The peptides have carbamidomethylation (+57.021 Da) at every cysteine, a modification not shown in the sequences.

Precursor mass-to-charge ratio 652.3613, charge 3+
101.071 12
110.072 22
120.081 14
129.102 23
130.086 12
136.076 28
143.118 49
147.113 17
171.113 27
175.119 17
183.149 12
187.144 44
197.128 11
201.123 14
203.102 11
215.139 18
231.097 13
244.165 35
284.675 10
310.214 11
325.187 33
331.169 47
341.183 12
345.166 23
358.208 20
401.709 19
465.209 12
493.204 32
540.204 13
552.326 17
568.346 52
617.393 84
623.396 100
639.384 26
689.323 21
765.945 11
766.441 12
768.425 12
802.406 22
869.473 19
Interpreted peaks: 147.11 [y1 +K] | 244.17 [y2 +P] | 358.21 [y3 +N] | 568.35 [y5 +PI] | 284.68 [y5++] | 639.38 [y6 +A] | 768.43 [y7 +E] | 869.47 [y8 +T] | 171.11 [b2 +VA] | 129.10 [y1-H2O] | 130.09 [y1-NH3] | 341.18 [y3-NH3] | 143.12 [a2] | 310.21 [int(PVL)] | 325.19 [int(PIN)] | 493.20 [int(PEEH)] | 689.32 [int(PEEHPV)] | 110.07 [imm(H)]
Proposed peptide: VAPEEHPVLLTEAPINPK at M+1
Chance of being right: 0.90
Chemical formula: C89H144N22O27
Bonds covered: 8 of 17
Measured neutral mass: 1954.062 Da (M+1 peak)

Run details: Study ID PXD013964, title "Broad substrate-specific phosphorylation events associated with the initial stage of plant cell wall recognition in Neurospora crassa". The sample under study is from Neurospora crassa. Recorded for this sample: strain: FGSC 2489; genotype: wild type; medium: Vogel's salts, pre-grown on 2% sucrose; treatment: glucomannodextrins; dose: 2 mM; time: 2 minute. Protease used: trypsin. Measurements were performed with Q Exactive as the instrument.